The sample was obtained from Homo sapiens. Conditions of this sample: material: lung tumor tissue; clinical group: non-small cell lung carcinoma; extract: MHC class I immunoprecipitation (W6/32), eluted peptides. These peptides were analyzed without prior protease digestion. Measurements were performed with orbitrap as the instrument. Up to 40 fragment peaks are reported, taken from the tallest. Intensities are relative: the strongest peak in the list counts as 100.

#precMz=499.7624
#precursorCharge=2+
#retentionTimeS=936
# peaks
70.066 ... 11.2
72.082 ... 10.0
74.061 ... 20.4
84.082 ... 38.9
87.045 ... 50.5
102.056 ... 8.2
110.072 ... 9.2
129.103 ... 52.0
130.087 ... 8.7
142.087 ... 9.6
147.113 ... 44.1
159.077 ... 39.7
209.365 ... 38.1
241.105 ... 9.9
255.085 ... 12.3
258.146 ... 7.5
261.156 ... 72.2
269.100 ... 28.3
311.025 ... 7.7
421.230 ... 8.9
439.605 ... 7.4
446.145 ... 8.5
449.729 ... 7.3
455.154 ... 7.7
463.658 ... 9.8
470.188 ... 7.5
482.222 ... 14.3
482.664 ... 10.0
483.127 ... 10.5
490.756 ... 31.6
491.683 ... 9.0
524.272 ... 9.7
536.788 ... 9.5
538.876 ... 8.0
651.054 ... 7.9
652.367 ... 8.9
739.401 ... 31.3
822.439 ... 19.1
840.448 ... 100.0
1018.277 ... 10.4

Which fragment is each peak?
y(1) (147.113) | y(4) (524.272) | y(5) (652.367) | y(6) (739.401) | y(7) (840.448) | b(2) (159.077) | y(1)-H2O (129.103) | y(1)-NH3 (130.087) | y(2)-H2O (258.146) | y(7)-H2O (822.439) | p-H2O^2 (490.756) | T immonium (74.061) | K-NH3 immonium (84.082) | E immonium (102.056)

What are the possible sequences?
SATSKTFEK
Probability: 0.99

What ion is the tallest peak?
m/z 840.448 is assigned as y(7), that is, the last 7 residues (TSKTFEK), charge 1+.

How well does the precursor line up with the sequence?
Against the calculated m/z of 499.7613, the error is +2.2 ppm.

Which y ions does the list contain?
y1, y4, y5, y6 and y7.

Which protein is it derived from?
Histone-lysine N-methyltransferase ASH1L (ASH1L, Q9NR48), residues 459 to 467.